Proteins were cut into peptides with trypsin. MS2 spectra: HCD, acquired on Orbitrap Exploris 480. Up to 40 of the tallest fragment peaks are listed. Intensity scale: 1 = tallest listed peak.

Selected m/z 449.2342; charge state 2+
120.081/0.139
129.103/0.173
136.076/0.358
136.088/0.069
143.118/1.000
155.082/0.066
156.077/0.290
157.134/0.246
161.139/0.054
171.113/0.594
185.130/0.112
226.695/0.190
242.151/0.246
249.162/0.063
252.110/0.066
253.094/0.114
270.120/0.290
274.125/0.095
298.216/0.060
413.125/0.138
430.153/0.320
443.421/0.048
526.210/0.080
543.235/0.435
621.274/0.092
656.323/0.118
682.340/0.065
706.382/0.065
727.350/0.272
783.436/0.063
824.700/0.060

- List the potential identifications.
  1. AVAILC[Carbamidomethyl]NH (confident, 99%)

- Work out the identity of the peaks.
  y1 at 156.08, y2 at 270.12, y3 at 430.15, y4 at 543.24, y5 at 656.32, y6 at 727.35, b2 at 171.11, b3 at 242.15, y2-H2O at 252.11, y2-NH3 at 253.09, y3-NH3 at 413.13, y4-NH3 at 526.21, a2 at 143.12, int(AI-CO) at 157.13, int(AI) at 185.13, int(LC[Carbamidomethyl]) at 274.13, int(AIL) at 298.22

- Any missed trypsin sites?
  No, none.

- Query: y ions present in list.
  y1, y2, y3, y4, y5 and y6.

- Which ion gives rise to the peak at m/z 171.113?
  Ion: b2. m/z: 171.113. Corresponds to the first 2 residues (AV), charge 1+.